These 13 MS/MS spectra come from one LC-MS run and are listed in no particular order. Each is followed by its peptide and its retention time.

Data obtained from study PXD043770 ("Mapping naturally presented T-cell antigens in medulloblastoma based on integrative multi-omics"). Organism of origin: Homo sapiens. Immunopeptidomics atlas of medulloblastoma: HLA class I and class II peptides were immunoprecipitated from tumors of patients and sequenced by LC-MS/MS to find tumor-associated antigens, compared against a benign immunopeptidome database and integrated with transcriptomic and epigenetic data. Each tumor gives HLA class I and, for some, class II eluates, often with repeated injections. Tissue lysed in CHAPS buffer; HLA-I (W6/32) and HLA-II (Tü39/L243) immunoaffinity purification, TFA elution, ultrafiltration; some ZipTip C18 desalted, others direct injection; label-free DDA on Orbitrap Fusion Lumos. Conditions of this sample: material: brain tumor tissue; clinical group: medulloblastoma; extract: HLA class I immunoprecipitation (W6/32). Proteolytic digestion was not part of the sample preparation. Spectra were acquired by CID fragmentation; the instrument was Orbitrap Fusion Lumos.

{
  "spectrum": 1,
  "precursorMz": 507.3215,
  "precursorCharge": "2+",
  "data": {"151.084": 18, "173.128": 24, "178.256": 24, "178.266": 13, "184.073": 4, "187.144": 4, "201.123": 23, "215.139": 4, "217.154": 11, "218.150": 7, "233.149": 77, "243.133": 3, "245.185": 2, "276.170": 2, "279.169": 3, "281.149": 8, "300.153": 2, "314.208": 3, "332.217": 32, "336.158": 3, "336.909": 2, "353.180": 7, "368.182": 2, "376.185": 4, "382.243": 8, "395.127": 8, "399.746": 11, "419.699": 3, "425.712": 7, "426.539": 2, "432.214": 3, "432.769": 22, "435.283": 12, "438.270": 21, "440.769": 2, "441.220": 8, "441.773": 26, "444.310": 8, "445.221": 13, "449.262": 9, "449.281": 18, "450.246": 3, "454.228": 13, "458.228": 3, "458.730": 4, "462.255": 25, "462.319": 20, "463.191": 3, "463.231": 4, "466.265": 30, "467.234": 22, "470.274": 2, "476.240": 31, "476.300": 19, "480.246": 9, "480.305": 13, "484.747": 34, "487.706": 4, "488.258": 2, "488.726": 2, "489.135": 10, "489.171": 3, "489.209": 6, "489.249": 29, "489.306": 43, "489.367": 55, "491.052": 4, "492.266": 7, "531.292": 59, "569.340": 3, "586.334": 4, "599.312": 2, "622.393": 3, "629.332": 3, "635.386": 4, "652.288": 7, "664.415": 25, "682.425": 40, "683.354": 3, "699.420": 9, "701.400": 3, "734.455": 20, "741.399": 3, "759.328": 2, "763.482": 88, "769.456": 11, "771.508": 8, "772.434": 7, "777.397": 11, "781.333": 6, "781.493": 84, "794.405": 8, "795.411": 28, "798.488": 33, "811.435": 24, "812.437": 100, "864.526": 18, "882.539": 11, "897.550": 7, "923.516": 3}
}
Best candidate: ELARVLVTL - almost certain, 99%
Peak assignments:
b7-H2O	763.482
b7	781.493
y2	233.149
b6	682.425
y3	332.217
b8 2+	441.773
b6-H2O	664.415
b8-H2O 2+	432.769
b8-H2O	864.526
b8	882.539
b7-H2O 2+	382.243
y7	771.508
a2	215.139
y3-H2O	314.208
b5	569.340
b2	243.133
b4	470.274
b5-H2O 2+	276.170
Recorded at 68.7 min

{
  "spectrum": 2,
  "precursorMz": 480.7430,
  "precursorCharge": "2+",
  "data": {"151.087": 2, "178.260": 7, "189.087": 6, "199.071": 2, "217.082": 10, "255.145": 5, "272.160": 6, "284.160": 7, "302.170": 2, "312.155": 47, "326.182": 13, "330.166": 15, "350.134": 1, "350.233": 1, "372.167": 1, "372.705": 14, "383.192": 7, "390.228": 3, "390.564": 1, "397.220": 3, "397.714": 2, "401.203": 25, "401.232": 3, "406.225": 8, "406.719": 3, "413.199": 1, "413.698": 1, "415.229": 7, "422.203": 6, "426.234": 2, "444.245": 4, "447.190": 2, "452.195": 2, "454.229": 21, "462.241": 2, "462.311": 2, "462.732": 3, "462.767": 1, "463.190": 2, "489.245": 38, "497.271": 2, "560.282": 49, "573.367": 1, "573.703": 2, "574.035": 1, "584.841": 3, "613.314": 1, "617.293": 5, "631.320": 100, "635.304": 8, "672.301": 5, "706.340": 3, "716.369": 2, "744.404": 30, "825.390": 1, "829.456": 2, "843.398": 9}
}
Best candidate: DTIAAYAHV - almost certain, 99%
Peak assignments:
y6	631.320
y5	560.282
b3-H2O	312.155
y4	489.245
y7	744.404
b4	401.203
b5-H2O	454.229
b3	330.166
y7 2+	372.705
y3	326.182
b2	217.082
b8	843.398
b6	635.304
b4-H2O	383.192
a2	189.087
b8 2+	422.203
b6-H2O	617.293
y2	255.145
b7	706.340
b2-H2O	199.071
a3	302.170
b8-H2O	825.390
b8-H2O 2+ iso1	413.698
b8-H2O 2+	413.199
YAH internal	372.167
Recorded at 52.1 min

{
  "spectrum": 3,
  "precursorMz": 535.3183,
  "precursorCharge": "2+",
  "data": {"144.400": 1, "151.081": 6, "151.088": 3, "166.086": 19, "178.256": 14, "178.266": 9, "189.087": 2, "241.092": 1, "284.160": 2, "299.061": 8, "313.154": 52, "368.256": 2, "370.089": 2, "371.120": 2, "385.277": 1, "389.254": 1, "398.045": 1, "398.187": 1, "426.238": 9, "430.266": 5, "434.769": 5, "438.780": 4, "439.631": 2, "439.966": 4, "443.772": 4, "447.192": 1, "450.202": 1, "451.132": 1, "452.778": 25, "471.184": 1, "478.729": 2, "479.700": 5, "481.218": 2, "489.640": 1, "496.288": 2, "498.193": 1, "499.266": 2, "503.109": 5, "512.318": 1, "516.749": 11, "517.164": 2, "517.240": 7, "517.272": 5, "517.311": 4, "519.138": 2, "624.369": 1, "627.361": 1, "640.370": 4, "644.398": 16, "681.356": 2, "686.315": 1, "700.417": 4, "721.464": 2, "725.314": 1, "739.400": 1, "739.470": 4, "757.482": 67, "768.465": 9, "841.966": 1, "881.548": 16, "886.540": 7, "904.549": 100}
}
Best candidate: STLKTLLFF - almost certain, 99%
Peak assignments:
b8	904.549
b7	757.482
y2	313.154
b8 2+	452.778
y1	166.086
b6	644.398
y7	881.548
y6	768.465
y3	426.238
b8-H2O	886.540
b4	430.266
y5	640.370
b8-H2O 2+	443.772
b7-H2O	739.470
b2	189.087
b3-H2O	284.160
Recorded at 84.0 min

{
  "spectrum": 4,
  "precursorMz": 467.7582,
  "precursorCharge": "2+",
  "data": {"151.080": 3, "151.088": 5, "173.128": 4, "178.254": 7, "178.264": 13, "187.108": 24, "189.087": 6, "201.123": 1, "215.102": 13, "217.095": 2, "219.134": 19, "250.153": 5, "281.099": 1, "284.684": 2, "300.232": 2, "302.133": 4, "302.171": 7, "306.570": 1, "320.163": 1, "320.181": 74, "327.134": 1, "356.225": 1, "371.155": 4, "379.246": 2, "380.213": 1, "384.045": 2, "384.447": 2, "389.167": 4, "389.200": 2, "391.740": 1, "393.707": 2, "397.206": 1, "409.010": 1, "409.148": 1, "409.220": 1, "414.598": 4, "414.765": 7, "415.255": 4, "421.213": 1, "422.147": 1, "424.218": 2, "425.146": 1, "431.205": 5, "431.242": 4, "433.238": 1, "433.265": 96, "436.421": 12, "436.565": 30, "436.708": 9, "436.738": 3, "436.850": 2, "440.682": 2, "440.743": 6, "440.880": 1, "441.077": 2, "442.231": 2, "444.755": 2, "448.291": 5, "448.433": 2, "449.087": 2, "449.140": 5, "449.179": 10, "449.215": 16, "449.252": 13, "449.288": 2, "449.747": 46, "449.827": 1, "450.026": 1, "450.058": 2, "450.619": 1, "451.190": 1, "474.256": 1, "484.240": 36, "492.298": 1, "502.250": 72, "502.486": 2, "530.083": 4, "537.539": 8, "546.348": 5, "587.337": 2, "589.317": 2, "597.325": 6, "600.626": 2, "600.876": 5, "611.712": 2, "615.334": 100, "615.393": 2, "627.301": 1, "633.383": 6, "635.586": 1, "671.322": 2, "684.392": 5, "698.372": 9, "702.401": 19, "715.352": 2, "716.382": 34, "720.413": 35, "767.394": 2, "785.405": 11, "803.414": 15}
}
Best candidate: DVSSILTSI - almost certain, 99%
Peak assignments:
b6	615.334
y4	433.265
y3	320.181
b5	502.250
b5-H2O	484.240
y7	720.413
b7	716.382
a2	187.108
y2	219.134
y7-H2O	702.401
b8	803.414
b2	215.102
b8-H2O	785.405
b7-H2O	698.372
y3-H2O	302.171
TS internal	189.087
b6-H2O	597.325
y6	633.383
y5	546.348
b4	389.167
b4-H2O	371.155
y4-H2O	415.255
b3	302.133
a6	587.337
a5	474.256
y2-H2O	201.123
Recorded at 87.5 min

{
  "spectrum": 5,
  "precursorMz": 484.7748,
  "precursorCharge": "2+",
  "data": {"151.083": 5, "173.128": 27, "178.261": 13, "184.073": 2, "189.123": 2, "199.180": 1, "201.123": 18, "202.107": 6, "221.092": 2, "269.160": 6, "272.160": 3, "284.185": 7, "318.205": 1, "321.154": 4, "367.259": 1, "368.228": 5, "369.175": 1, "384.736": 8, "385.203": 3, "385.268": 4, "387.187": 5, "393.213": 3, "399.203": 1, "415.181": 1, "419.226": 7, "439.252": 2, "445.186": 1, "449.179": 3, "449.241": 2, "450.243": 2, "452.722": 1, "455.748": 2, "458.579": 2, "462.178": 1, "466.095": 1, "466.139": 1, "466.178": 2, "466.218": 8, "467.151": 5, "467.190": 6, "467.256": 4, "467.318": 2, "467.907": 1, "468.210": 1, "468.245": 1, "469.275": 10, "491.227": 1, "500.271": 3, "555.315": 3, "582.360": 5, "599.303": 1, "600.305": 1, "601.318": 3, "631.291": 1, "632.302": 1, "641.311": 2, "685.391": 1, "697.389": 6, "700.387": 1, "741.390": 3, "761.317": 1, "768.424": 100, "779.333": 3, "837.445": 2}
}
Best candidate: TVADITVHI - almost certain, 99%
Peak assignments:
y7	768.424
a2	173.128
b2	201.123
y4	469.275
b8 2+	419.226
y6	697.389
y2	269.160
y3	368.228
y5	582.360
b4	387.187
b3	272.160
b5	500.271
b6	601.318
b8	837.445
b4-H2O	369.175
b7	700.387
Recorded at 59.4 min

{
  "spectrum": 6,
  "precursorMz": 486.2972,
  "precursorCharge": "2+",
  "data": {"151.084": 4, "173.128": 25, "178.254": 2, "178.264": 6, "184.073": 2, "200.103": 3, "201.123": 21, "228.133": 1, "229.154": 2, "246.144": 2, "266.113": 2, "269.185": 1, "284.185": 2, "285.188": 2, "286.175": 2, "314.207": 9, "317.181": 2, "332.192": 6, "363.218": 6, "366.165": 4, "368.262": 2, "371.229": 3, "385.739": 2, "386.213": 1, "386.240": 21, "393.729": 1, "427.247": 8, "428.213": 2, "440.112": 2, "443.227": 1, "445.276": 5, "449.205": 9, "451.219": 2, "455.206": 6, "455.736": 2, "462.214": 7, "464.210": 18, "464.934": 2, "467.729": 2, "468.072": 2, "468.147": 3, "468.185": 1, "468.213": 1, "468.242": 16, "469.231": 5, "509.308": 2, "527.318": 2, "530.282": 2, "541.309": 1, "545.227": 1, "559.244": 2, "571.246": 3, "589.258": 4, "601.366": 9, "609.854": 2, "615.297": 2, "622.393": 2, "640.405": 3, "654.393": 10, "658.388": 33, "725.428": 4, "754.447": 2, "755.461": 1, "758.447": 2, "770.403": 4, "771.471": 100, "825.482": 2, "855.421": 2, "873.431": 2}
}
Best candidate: TVLGGVLGQK - almost certain, 99%
Peak assignments:
y8	771.471
y7	658.388
a2	173.128
b2	201.123
y8 2+	386.240
y6	601.366
b3	314.207
y3	332.192
y4	445.276
b7	640.405
b4	371.229
y8-NH3	754.447
b7-H2O	622.393
b9	825.482
b6-H2O	509.308
b6	527.318
LGG internal	228.133
Recorded at 50.6 min

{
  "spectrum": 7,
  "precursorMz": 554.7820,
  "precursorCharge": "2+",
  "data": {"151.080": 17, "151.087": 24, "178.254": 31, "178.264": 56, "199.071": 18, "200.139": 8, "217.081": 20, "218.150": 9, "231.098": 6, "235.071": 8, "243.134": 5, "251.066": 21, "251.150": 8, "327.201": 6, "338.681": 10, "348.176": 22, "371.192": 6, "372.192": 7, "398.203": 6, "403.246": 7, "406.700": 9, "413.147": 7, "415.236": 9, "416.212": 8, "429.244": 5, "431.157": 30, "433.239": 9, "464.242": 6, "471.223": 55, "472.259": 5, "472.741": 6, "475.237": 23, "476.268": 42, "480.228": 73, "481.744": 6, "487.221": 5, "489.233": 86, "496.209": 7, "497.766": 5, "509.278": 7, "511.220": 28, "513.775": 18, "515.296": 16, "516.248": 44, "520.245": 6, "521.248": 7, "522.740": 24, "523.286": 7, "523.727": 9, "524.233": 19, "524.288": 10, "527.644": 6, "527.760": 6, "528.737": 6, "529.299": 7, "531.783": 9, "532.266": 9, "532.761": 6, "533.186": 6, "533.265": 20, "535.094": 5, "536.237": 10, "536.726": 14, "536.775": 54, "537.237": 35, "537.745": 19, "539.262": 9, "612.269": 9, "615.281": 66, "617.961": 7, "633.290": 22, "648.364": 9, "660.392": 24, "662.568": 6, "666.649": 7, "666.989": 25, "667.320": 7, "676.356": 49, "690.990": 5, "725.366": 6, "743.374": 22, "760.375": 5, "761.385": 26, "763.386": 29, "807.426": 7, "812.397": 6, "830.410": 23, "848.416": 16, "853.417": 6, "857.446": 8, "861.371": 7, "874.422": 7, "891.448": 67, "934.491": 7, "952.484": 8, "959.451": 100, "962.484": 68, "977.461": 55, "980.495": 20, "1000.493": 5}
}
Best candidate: ETAM(ox)IAKSEL - almost certain, 99%
Peak assignments:
b9-H2O	959.451
b9 2+	489.233
b9-H2O 2+	480.228
y9-NH3	962.484
b6-H2O	615.281
b9	977.461
y4	476.268
b4-H2O	431.157
b7	761.385
y6	660.392
b8-H2O	830.410
b6	633.290
b7-H2O	743.374
y3	348.176
b8	848.416
AKSE internal	416.212
y7	807.426
y5-H2O	529.299
b7-H2O 2+	372.192
y9-NH3 2+	481.744
b2	231.098
y2-H2O	243.134
Recorded at 38.2 min

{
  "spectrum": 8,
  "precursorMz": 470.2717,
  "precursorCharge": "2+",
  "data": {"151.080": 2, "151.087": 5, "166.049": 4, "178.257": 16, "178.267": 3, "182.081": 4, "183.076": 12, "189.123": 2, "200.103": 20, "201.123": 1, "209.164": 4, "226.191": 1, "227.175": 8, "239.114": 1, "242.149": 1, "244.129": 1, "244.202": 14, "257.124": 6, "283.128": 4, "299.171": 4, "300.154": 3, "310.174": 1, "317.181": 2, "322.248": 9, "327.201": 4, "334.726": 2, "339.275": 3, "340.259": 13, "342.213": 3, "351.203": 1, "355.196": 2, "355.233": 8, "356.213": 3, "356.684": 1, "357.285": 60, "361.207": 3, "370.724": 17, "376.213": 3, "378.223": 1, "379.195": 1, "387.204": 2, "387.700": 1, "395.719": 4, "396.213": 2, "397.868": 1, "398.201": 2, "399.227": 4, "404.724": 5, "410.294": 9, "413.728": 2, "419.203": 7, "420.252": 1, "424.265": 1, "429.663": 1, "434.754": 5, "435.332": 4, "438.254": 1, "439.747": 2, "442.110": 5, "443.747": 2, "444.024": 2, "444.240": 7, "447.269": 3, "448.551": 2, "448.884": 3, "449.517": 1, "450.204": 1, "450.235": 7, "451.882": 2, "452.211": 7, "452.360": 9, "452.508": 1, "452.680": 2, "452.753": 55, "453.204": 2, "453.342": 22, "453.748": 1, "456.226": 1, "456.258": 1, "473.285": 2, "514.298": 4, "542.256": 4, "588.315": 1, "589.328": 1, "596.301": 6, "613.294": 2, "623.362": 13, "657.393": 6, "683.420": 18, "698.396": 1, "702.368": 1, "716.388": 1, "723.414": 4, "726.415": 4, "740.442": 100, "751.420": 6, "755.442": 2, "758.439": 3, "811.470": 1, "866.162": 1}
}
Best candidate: AQGPLRQGL - almost certain, 99%
Peak assignments:
y7	740.442
b2	200.103
y6	683.420
y7 2+	370.724
b6	623.362
b2-NH3	183.076
b5-NH3	450.235
b3	257.124
b7	751.420
y8 2+	434.754
b8 2+	404.724
b8-H2O 2+	395.719
y7-NH3	723.414
y3-H2O	299.171
y6 2+	342.213
b7 2+	376.213
y3-NH3	300.154
b8-NH3 2+	396.213
y3	317.181
y2	189.123
y4	473.285
y4-NH3	456.258
b3-H2O	239.114
GPLR internal	424.265
Recorded at 36.8 min

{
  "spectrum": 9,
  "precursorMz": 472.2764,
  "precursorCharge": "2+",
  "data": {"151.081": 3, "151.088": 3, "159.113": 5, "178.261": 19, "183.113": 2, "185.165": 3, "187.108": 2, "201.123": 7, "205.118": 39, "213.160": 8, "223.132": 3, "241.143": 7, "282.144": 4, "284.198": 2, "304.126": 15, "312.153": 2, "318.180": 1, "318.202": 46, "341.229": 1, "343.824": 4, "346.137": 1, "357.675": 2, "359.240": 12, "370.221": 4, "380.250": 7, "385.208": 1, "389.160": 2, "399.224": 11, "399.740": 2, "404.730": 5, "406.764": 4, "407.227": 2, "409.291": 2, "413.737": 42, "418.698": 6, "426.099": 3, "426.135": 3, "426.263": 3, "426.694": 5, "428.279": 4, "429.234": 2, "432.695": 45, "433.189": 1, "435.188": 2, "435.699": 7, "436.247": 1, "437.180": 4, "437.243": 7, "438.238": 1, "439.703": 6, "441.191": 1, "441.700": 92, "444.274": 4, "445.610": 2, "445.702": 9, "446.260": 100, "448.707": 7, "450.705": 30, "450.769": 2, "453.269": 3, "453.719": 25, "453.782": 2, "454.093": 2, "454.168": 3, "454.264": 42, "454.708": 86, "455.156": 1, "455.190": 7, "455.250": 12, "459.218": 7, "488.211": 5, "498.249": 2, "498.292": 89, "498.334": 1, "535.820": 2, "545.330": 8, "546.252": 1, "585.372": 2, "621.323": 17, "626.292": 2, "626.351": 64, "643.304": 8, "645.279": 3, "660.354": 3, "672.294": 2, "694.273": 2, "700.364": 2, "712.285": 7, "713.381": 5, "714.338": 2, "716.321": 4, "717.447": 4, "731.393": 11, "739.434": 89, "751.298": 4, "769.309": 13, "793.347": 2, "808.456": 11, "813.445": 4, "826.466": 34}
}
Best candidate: IVADVQISV - almost certain, 99%
Peak assignments:
y4	446.260
b7	739.434
b5	498.292
b6	626.351
y3	318.202
y2	205.118
b8	826.466
y7	731.393
b4	399.224
b8-H2O	808.456
y5	545.330
b2	213.160
IS internal	201.123
y7-H2O	713.381
a2	185.165
y6	660.354
y2-H2O	187.108
IS-H2O internal	183.113
y4-NH3	429.234
b3	284.198
VADV internal	385.208
Recorded at 67.8 min

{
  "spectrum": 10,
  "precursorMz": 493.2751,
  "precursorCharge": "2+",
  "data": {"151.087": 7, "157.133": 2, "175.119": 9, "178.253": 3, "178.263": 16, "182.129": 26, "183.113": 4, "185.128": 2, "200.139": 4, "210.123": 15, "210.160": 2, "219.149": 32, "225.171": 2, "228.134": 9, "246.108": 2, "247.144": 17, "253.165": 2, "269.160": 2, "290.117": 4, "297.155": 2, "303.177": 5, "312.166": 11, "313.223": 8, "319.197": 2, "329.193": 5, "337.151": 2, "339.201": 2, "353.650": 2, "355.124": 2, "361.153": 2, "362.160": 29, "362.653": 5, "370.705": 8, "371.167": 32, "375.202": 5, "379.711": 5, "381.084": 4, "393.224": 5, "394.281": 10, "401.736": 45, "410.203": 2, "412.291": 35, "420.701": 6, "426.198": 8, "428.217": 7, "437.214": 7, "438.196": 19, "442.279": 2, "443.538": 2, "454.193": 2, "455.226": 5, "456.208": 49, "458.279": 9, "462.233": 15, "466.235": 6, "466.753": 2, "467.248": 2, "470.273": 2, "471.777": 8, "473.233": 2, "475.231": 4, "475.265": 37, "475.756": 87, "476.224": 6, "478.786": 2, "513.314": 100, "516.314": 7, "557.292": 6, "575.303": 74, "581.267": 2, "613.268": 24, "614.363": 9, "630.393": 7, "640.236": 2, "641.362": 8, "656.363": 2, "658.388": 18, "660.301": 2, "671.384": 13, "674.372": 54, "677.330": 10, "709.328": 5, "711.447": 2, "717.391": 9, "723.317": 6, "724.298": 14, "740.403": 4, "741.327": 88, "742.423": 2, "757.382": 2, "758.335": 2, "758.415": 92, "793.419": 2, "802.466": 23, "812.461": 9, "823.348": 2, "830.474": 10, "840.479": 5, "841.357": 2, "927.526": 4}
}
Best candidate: QVSGTPLQR - almost certain, 99%
Peak assignments:
y4	513.314
y7	758.415
b5-NH3	456.208
b2-H2O	210.123
y6	671.384
y1	175.119
b2	228.134
y5	614.363
y7-H2O 2+	370.705
y7 2+	379.711
y2	303.177
b5-H2O	455.226
y7-H2O	740.403
a2	200.139
b3-H2O	297.155
b5	473.233
b8-H2O	793.419
SGT internal	246.108
PLQ internal	339.201
Recorded at 27.8 min

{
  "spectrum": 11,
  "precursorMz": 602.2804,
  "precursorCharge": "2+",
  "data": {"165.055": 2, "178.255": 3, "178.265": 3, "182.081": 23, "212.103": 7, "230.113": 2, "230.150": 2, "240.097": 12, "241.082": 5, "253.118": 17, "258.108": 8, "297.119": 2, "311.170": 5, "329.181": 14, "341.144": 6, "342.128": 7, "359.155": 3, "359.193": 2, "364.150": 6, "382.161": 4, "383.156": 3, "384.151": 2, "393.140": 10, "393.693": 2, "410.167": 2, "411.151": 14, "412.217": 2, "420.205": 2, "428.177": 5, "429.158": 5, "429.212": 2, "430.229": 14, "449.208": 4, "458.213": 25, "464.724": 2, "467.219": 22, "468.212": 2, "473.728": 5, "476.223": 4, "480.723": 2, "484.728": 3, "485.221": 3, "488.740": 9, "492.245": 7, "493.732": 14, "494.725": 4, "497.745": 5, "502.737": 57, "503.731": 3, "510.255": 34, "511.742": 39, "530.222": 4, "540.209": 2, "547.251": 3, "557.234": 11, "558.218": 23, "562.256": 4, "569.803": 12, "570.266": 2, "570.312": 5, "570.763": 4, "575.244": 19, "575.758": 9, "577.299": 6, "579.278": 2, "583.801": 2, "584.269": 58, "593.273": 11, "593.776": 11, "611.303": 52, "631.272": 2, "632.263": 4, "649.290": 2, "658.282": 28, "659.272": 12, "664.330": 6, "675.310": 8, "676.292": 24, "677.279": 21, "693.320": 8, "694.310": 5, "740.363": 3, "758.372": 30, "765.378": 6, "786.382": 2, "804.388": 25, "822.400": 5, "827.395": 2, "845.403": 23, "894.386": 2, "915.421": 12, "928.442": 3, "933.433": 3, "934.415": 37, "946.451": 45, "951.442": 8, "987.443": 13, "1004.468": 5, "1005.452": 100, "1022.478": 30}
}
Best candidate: QETSFTKEAY - almost certain, 99%
Peak assignments:
b9-NH3	1005.452
b9-H2O 2+	502.737
y5	611.303
y8	946.451
b9 2+	511.742
b8-NH3	934.415
y4	510.255
y6	758.372
b9	1022.478
b7-H2O	804.388
b6-H2O	676.292
y1	182.081
y7	845.403
b8-H2O 2+	467.219
b6-NH3	677.279
b5-H2O	575.244
y2	253.118
KEA internal	329.181
TKEA internal	430.229
b2-H2O	240.097
parent-H2O 2+ iso1	593.776
parent-H2O 2+	593.273
b2	258.108
b8	951.442
b3-NH3	342.128
y4-H2O	492.245
b3-H2O	341.144
y3-H2O	364.150
b4-H2O	428.177
b6	694.310
b2-NH3	241.082
b4-NH3	429.158
y8 2+	473.728
KEA-H2O internal	311.170
b7	822.400
b9-H2O	1004.468
y3	382.161
b8 2+	476.223
b3	359.155
b8-H2O	933.433
y6-H2O	740.363
y8-H2O	928.442
y7-H2O	827.395
TKE internal	359.193
y8-H2O 2+	464.724
TK internal	230.150
a2	230.113
Recorded at 38.3 min

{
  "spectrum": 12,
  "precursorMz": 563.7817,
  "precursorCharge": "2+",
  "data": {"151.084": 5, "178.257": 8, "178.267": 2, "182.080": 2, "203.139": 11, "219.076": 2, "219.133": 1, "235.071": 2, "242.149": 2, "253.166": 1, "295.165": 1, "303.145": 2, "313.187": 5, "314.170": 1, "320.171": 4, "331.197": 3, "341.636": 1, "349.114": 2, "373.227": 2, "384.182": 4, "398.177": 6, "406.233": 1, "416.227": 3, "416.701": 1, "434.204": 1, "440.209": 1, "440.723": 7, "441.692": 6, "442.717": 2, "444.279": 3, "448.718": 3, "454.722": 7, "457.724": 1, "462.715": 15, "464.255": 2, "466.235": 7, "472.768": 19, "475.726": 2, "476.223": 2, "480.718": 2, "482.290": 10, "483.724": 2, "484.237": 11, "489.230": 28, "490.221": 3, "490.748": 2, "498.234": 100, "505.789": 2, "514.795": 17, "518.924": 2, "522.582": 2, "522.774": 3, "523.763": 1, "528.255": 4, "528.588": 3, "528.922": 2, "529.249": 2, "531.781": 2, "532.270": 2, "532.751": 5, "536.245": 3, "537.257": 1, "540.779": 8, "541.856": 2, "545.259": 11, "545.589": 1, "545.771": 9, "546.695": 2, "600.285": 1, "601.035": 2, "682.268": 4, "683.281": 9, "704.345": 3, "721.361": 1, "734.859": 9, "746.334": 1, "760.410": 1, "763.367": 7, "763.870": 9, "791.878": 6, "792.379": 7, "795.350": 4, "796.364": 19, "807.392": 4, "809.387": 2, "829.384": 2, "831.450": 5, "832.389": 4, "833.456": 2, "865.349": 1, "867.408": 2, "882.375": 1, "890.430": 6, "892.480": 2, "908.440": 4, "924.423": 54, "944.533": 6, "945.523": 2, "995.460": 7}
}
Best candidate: YRTDM(ox)IQAL - almost certain, 99%
Peak assignments:
b8 2+	498.234
b7	924.423
b8-H2O 2+	489.230
b6	796.364
b7 2+	462.715
y2	203.139
b5	683.281
b8	995.460
y3-H2O	313.187
b2	320.171
y7	807.392
y3	331.197
y4	444.279
b4	536.245
parent-CH4SO 2+	531.781
b2-NH3	303.145
IQ internal	242.149
y3-NH3	314.170
Recorded at 49.9 min

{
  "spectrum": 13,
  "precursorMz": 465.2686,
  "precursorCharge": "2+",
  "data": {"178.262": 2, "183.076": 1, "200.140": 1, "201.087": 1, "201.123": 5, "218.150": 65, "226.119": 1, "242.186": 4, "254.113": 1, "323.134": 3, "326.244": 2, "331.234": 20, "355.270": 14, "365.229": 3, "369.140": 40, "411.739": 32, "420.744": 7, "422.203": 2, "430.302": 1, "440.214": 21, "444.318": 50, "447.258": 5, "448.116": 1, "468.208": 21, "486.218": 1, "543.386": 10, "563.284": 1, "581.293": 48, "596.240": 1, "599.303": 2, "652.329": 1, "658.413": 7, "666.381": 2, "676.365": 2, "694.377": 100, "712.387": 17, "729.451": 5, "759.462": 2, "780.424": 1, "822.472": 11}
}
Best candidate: EAADVLIKA - almost certain, 99%
Peak assignments:
b7-H2O	694.377
y2	218.150
y4	444.318
b6-H2O	581.293
b4-H2O	369.140
b8-H2O 2+	411.739
b5-H2O	468.208
y3	331.234
b7	712.387
LIK internal	355.270
b8-H2O	822.472
y5	543.386
b8 2+	420.744
y6	658.413
y7	729.451
y2-NH3	201.123
IK internal	242.186
y7 2+	365.229
VLI internal	326.244
b6	599.303
b3-H2O	254.113
b2	201.087
b5	486.218
y2-H2O	200.140
b2-H2O	183.076
Recorded at 46.2 min